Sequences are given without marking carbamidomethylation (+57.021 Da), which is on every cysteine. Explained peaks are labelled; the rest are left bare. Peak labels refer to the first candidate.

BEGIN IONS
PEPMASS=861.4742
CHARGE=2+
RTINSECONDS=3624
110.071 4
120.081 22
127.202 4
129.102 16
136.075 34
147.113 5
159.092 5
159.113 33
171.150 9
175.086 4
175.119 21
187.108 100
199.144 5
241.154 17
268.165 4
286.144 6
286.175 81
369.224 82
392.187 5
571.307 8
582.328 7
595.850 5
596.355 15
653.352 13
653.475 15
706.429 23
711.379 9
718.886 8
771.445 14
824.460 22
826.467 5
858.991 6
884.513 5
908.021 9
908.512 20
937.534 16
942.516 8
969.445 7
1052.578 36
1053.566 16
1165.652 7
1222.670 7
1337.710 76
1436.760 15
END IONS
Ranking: unassigned

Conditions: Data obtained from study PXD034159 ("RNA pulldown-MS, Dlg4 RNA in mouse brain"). Taxonomy: Mus musculus. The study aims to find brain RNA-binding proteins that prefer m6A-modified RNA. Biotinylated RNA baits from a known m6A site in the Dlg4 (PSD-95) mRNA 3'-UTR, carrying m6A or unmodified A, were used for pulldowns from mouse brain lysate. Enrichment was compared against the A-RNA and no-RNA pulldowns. Recorded for this sample: material: brain lysate; extract: RNA pulldown eluate (biotin elution). Proteolytic enzyme: trypsin. Note that the instrument was Q Exactive HF.